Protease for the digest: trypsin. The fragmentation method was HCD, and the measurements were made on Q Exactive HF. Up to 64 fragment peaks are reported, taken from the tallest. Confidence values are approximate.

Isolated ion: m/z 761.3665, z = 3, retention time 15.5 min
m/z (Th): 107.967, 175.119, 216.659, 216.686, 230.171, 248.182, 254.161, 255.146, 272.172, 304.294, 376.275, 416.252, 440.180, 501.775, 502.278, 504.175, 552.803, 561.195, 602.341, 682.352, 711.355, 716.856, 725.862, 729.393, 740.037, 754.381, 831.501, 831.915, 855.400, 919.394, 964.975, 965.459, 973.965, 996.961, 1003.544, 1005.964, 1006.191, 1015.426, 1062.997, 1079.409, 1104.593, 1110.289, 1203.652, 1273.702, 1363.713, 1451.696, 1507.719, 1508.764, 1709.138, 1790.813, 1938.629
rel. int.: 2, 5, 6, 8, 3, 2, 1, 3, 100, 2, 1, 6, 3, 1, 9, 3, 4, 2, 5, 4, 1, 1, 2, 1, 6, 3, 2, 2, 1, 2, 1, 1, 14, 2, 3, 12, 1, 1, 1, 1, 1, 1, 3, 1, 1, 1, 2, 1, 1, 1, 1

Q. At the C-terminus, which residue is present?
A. Arginine, R.

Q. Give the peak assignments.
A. y1 at 175.119, intact tag at 230.171, y2-H2O at 254.161, y2-NH3 at 255.146, y2 at 272.172, b3++ at 416.252, b5++ at 502.278, PGM(+15.99)SD internal at 504.175, b6++ at 552.803, b7++ at 602.341, b8++ at 682.352, b9-H2O++ at 716.856, b9++ at 725.862, precursor-CH4SO+++ at 740.037, b10++ at 754.381, b3 at 831.501, y9-CH4SO at 855.400, y9 at 919.394, b15-H2O++ at 996.961, b5 at 1003.544, b15++ at 1005.964, y10-CH4SO at 1015.426, y10 at 1079.409, b6 at 1104.593, b7 at 1203.652, b8 at 1363.713

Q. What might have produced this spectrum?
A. (+229.16)-K(+229.16)EDGDTVC(+57.02)SGPGM(+15.99)SDPR
Match confidence: 99%

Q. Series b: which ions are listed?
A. b3, b5, b6, b7, b8, b9, b10 and b15.